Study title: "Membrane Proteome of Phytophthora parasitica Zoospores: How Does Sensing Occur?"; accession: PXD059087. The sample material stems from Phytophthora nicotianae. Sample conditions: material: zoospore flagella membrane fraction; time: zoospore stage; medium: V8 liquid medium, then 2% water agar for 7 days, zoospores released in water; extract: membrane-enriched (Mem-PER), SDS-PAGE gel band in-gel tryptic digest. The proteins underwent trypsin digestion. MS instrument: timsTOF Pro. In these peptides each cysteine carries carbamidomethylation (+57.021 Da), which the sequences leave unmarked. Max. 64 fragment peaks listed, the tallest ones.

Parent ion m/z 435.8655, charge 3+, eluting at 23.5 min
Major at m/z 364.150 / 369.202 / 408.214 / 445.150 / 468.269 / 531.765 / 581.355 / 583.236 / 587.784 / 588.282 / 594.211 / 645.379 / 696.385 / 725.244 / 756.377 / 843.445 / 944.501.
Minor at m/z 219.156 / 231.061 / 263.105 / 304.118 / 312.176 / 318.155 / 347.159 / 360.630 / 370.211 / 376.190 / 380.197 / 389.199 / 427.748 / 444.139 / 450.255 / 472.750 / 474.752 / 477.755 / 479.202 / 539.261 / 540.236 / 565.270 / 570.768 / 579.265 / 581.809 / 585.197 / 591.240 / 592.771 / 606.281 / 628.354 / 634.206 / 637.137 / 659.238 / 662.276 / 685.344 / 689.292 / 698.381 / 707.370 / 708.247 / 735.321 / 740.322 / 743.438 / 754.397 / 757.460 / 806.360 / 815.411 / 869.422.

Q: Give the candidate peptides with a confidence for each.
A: MDDTFDLVGHR (90%)

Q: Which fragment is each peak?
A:
231.061  internal DD
263.105  internal FD
312.176  y2
364.150  internal DTF
369.202  y3
376.190  internal FDL
468.269  y4
472.750  y8^2
579.265  y10-NH3^2
581.355  y5
587.784  y10^2
696.385  y6
725.244  b6
843.445  y7
944.501  y8

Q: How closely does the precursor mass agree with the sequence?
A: We calculate m/z 435.8679, so the error is -5.6 ppm.

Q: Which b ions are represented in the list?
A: b6.

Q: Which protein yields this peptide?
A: Small ribosomal subunit protein mS29 (AM588_10009500, A0A0W8DF35), residues 191 to 201; number of other genes with the same peptide: 3.

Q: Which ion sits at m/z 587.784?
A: m/z 587.784 is identified as y10^2, representing the last 10 residues (DDTFDLVGHR), charge 2+.